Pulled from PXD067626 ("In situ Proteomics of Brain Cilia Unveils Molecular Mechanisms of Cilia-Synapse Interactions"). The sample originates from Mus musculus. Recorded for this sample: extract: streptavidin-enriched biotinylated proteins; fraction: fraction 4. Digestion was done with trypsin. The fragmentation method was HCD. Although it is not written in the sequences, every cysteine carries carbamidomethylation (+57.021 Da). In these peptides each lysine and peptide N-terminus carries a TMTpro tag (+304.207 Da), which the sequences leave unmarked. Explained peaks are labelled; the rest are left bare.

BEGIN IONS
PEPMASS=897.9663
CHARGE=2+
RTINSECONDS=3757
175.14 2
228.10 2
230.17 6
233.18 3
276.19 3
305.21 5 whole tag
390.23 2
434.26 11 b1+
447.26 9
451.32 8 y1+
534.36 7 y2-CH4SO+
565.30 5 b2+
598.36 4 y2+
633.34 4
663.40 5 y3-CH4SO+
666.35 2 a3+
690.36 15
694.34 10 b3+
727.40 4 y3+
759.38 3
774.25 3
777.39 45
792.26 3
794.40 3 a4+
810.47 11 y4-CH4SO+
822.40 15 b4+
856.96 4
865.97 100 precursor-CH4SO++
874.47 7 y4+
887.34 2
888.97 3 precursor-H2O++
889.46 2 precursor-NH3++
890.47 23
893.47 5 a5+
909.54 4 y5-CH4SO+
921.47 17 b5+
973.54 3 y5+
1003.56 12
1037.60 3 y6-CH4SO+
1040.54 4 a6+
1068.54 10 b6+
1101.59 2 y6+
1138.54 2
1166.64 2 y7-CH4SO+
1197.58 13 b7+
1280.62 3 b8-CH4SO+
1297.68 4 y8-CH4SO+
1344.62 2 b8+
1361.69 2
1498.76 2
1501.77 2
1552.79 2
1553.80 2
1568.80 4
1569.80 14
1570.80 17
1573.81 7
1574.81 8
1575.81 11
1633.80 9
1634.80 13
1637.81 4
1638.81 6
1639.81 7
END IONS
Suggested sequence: EMEQVFEM(ox)K
Confidence in the match: high, 99%
Elemental formula: C66[13C]14H129N13[15N]4O24S2; Calculated mass: 1793.9189 Da; Mass error: -0.5 ppm; Bonds covered: 8 of 8; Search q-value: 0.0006; Protein match: Septin-7 (Septin7, O55131); Position in protein: 355-363; Taxon: Mus musculus; Precursor neutral mass: 1793.918 Da; Residues whose order the peaks leave open: none